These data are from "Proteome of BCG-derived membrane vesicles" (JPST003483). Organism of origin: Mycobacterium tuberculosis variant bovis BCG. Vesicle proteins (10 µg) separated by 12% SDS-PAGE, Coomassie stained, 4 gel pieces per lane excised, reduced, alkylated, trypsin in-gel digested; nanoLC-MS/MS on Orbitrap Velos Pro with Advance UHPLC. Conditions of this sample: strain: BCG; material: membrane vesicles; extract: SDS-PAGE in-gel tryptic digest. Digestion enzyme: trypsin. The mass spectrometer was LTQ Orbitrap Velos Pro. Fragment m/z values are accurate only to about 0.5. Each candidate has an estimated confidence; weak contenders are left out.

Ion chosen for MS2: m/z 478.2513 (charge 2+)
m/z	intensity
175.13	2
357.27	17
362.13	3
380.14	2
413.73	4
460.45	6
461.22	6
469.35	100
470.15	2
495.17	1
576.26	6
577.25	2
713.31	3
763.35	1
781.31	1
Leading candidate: EIHDSAKR
Certainty: 99%
Could also be: -
Modifications: none; Molecular formula: C39H66N14O14; Theoretical neutral mass: 954.4883 Da; Mass error: -0.3 ppm; Intensity explained: 91%; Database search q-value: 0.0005; Source protein: Biotin-dependent acyl-coenzyme A carboxylase alpha3 subunit (accA3, P96890); Order taken from the database: S5-K7
Matched peaks: p-H2O++ at 469.35; y6++ or y3-NH3 at 357.27; y5 at 576.26; y7++ at 413.73; b3-H2O at 362.13; y6 at 713.31; y1 at 175.13; b3 at 380.14; y5 13C at 577.25; b7 at 781.31; b4 at 495.17; b7-H2O at 763.35